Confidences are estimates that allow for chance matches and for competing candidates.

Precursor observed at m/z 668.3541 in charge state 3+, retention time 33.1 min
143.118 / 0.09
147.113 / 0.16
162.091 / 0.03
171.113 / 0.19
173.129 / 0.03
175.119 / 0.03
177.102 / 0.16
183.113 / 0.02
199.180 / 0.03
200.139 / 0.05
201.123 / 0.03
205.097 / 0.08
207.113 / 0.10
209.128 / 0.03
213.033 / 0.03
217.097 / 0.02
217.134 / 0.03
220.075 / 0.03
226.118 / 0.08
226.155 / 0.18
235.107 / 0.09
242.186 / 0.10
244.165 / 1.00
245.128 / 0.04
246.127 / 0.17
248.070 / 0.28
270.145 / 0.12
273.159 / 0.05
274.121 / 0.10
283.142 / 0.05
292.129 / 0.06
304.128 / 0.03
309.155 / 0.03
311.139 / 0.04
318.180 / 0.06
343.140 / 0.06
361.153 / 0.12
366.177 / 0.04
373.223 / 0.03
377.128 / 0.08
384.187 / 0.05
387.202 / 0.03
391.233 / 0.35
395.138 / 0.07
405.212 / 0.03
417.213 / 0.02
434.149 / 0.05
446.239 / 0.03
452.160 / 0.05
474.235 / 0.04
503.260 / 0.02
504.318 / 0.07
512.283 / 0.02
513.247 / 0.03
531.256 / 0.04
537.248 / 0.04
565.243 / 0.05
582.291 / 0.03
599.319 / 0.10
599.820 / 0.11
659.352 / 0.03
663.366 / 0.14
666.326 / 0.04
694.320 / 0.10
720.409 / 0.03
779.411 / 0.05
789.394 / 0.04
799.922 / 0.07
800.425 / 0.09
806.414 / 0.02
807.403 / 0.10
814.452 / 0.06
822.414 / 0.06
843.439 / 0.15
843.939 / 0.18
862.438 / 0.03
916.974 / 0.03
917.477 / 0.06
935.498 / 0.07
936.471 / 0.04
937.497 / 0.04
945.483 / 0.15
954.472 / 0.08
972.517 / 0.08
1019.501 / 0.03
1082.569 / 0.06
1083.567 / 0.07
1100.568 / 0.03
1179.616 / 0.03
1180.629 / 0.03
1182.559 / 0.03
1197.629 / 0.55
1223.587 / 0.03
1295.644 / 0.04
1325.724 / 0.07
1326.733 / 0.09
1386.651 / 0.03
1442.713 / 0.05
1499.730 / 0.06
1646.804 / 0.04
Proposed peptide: LGFSC(cam)IKPQGTFYIFPK (prob. 0.99)
Mods: carbamidomethylation on C5
Molecular formula: C97H143N21O23S
Monoisotopic mass: 2002.0386 Da
Matched intensity: 81%
Protein match: Aminotransferase (Cthe_0580, A3DCY7)
Neutral mass: 2002.040 Da
Order not shown by the fragments: G10-T11, F12-Y13
Fragment annotation: {"143.12": "a2", "147.11": "y1", "171.11": "b2", "177.10": "int. GF-CO", "205.10": "int. GF", "207.11": "int. FS-CO", "217.10": "int. FS-H2O", "217.13": "int. FP-CO", "220.08": "int. SC(cam)-CO", "226.12": "int. PQ", "226.16": "y2-H2O", "235.11": "int. FS", "242.19": "int. IK", "244.17": "y2", "245.13": "int. FP", "246.13": "int. C(cam)I-CO", "248.07": "int. SC(cam)", "274.12": "int. C(cam)I", "283.14": "int. PQG", "292.13": "int. GFS", "311.14": "int. FY", "318.18": "b3", "343.14": "int. SC(cam)I-H2O", "361.15": "int. SC(cam)I", "373.22": "y3-H2O", "377.13": "int. FSC(cam)-H2O", "384.19": "int. PQGT", "387.20": "b4-H2O", "391.23": "y3", "395.14": "int. FSC(cam)", "405.21": "b4", "452.16": "int. GFSC(cam)", "504.32": "y4", "531.26": "int. PQGTF", "537.25": "a5", "565.24": "b5", "599.32": "y10++", "599.82": "y10++ 13C", "663.37": "y11++", "694.32": "int. PQGTFY", "789.39": "b7-NH3", "799.92": "y13++", "800.43": "y13++ 13C", "806.41": "b7", "814.45": "y6", "843.44": "y14++", "843.94": "y14++ 13C", "916.97": "y15++", "917.48": "y15++ 13C", "936.47": "y16-H2O++", "945.48": "y16++", "972.52": "y8", "1082.57": "y9-H2O", "1083.57": "y9-H2O 13C", "1100.57": "y9", "1179.62": "y10-H2O", "1180.63": "y10-H2O 13C", "1197.63": "y10", "1325.72": "y11", "1326.73": "y11 13C", "1499.73": "b13"}

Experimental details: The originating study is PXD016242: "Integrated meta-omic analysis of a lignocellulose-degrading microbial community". Sample conditions: organism: SEM1b microbial consortium (Ruminiclostridium thermocellum, Coprothermobacter proteolyticus, Methanothermobacter thermautotrophicus and others); material: cells from culture; medium: spruce cellulose medium; time: 18 h. Digestion enzyme: trypsin. Acquisition: HCD on Q Exactive.